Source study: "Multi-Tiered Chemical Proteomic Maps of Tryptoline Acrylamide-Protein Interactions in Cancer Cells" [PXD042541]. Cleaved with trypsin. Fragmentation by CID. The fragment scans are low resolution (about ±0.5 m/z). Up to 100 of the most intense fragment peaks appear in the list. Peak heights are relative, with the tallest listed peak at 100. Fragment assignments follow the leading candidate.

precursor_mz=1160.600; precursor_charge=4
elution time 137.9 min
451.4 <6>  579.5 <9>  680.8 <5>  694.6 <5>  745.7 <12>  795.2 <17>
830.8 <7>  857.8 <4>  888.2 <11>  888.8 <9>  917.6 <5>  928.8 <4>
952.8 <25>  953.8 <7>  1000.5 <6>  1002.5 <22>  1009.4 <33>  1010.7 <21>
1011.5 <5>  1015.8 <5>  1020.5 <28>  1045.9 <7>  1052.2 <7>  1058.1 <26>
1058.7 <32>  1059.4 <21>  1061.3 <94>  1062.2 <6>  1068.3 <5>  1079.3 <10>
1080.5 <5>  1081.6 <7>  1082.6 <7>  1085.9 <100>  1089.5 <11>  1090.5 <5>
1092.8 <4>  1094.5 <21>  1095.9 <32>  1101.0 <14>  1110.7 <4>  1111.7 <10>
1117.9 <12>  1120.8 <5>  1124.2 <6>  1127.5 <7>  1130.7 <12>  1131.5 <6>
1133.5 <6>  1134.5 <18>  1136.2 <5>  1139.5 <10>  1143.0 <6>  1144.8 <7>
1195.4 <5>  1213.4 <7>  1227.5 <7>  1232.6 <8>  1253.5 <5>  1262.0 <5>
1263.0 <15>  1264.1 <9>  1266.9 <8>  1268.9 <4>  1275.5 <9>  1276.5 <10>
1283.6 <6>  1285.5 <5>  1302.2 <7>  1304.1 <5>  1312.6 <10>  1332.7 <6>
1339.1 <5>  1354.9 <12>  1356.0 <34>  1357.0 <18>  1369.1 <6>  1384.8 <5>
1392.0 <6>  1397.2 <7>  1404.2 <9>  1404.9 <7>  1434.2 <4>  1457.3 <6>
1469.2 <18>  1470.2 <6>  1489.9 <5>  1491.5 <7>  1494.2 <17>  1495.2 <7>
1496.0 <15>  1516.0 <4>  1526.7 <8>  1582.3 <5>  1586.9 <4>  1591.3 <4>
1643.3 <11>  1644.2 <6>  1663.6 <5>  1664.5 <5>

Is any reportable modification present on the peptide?
Yes. To be listed: a TMTpro tag on the N-terminus, a TMTpro tag on K1 and a TMTpro tag on K34.

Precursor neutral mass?
By the relation M = (m/z − 1.00728) × 4, M is 4638.371 Da.

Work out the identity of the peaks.
* 1356.0 = y9
* 1009.4 = b13++
* 1095.9 = b25+++
* 1058.7 = b14++
* 1020.5 = b23+++
* 1058.1 = b24+++
* 952.8 = b12++
* 1357.0 = y9 13C
* 795.2 = b9++
* 1263.0 = y20++
* 745.7 = b8++
* 888.2 = b11++
* 1089.5 = y17++
* 1643.3 = b25++
* 1312.6 = y21++
* 579.5 = y2
* 1404.2 = b21++
* 451.4 = y1
* 694.6 = y3
* 1489.9 = b8

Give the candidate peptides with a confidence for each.
  [TMTpro]-K[TMTpro]GTTSYNEVADELVAEFSAADNHILPNESAYDQK[TMTpro] (firm)

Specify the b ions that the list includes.
b8, b9, b11, b12, b13, b14, b21, b23, b24 and b25.

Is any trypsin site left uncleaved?
The enzyme failed to cut after K1, giving a count of 1.

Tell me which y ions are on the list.
y1, y2, y3, y9, y17, y20 and y21.